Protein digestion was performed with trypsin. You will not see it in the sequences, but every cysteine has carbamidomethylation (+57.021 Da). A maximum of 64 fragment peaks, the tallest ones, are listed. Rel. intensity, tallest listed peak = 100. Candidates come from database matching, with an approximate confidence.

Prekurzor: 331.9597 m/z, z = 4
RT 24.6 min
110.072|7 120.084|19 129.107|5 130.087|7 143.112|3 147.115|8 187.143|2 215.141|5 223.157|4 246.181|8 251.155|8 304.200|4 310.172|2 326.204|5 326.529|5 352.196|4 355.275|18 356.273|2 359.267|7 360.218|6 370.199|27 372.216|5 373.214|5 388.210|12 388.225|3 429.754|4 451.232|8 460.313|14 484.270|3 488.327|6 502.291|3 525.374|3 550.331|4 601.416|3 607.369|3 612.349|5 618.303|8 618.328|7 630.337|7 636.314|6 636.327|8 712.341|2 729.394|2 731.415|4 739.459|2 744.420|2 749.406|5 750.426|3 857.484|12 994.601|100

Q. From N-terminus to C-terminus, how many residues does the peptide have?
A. Peptide length = 12 residues.

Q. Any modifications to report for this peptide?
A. No.

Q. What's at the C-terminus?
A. Lysine (K)

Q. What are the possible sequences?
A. KLILGGLEKPEK
Estimated confidence: 99%

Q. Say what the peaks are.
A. [(130.087, "y1-17"), (147.115, "y1"), (251.155, "y4^2"), (355.275, "b3"), (372.216, "y6^2"), (373.214, "y3"), (484.270, "y4-17"), (525.374, "b5"), (612.349, "y5-18"), (630.337, "y5"), (857.484, "y8")]

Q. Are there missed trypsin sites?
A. Missed cleavage count: 1; located after K1.